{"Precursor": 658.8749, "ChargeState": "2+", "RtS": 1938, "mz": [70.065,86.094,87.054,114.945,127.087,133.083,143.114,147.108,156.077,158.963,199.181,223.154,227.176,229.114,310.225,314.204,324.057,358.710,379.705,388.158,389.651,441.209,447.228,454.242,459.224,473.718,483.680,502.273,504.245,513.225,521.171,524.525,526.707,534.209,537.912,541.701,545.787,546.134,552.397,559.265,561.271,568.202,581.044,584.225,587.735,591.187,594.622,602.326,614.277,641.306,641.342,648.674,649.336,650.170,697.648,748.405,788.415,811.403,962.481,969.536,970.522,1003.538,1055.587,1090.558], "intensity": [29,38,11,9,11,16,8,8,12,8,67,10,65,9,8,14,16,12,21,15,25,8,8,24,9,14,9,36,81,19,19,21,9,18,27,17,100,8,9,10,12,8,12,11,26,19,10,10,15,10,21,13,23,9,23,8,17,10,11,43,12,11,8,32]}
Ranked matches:
1. LISPSAVHHIDK (secure, 98%)
Chemical formula: C59H97N17O17 | Mass error: +7.9 ppm | Share of listed intensity explained: 36% | Observed mass: 1315.735 Da
Peak assignments:
70.065 → Imm-P
86.094 → Imm-L/I
199.181 → a2
227.176 → b2
314.204 → b3
502.273 → y9^2
545.787 → y10^2
602.326 → y11^2
649.336 → y5
748.405 → y6
1003.538 → y9
1055.587 → b10
1090.558 → y10

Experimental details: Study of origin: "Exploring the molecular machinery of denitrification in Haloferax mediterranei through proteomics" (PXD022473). The biological material was derived from Haloferax mediterranei ATCC 33500. Sample details: strain: R-4 (ATCC 33500); material: membrane fraction (detergent micelles); genotype: wild type; treatment: anaerobic with 50 mM nitrate (denitrifying); time: 6 days anaerobic incubation; medium: 20% salt water with 0.5% yeast extract; extract: Triton X-100 solubilised membrane proteins; method: reversed-phase peptide LC, positive ESI QTOF, Auto MS/MS. The peptides result from digestion with trypsin. How were the ions fragmented? By CID.